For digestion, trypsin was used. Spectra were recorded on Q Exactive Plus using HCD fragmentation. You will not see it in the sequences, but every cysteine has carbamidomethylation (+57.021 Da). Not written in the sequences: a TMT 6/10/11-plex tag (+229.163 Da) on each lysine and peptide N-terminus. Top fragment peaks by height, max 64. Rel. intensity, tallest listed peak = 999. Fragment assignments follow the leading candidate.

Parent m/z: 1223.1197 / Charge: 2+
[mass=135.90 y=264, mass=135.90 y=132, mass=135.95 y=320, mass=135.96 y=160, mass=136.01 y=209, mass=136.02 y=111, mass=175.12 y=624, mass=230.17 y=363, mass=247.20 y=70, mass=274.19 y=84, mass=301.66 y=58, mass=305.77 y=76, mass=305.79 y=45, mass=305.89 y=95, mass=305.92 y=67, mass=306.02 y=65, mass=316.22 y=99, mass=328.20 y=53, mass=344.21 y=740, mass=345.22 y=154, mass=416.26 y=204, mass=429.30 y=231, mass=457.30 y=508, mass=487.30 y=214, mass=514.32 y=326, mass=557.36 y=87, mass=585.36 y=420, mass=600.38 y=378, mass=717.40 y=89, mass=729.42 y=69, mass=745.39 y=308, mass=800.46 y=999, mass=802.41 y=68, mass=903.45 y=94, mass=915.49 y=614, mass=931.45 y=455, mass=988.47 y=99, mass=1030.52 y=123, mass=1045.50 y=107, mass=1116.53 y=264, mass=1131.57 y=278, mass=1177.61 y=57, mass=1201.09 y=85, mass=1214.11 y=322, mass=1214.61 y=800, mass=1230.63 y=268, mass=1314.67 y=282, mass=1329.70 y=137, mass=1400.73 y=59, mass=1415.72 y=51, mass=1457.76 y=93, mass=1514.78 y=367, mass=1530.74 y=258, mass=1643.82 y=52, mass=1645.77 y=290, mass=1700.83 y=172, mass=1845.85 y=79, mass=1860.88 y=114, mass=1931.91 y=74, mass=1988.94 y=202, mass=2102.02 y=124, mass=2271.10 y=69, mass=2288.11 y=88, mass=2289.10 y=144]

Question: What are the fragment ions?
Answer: 175.12 y1 +R, 274.19 y2 +V, 345.22 y3 +A, 416.26 y4 +A, 487.30 y5 +A, 600.38 y6 +L, 729.42 y7 +E, 800.46 y8 +A, 915.49 y9 +D, 1030.52 y10 +D, 1131.57 y11 +T, 1230.63 y12 +V, 1329.70 y13 +V, 1400.73 y14 +A, 1457.76 y15 +G, 1514.78 y16 +G, 1643.82 y17 +E, 1700.83 y18 +G, 1860.88 y19 +C, 1931.91 y20 +A, 1988.94 y21 +G, 2102.02 y22 +L, 344.21 b1 +N, 457.30 b2 +L, 514.32 b3 +G, 585.36 b4 +A, 745.39 b5 +C, 802.41 b6 +G, 931.45 b7 +E, 988.47 b8 +G, 1045.50 b9 +G, 1116.53 b10 +A, 1314.67 b12 +VV, 1415.72 b13 +T, 1530.74 b14 +D, 1645.77 b15 +D, 1845.85 b17 +AE, 2271.10 b22, 328.20 y3-17, 316.22 a1, 429.30 a2, 557.36 a4, 717.40 a5, 903.45 a7, 1214.11 prec-18^2+, 1214.61 prec-17^2+, 230.17 cleaved tag

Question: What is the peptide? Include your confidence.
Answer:
* NLGACGEGGAVVTDDAELAAAVR [0.99]

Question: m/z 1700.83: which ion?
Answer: Peak m/z 1700.83 -> y18: the last 18 residues (GEGGAVVTDDAELAAAVR), charge 1+.

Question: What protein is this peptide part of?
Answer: DegT/DnrJ/EryC1/StrS family aminotransferase (E8L03_01805, A0ABX6NAX2), residues 187 to 209 (other genes whose proteins hold it: 1).

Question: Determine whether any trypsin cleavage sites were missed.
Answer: No.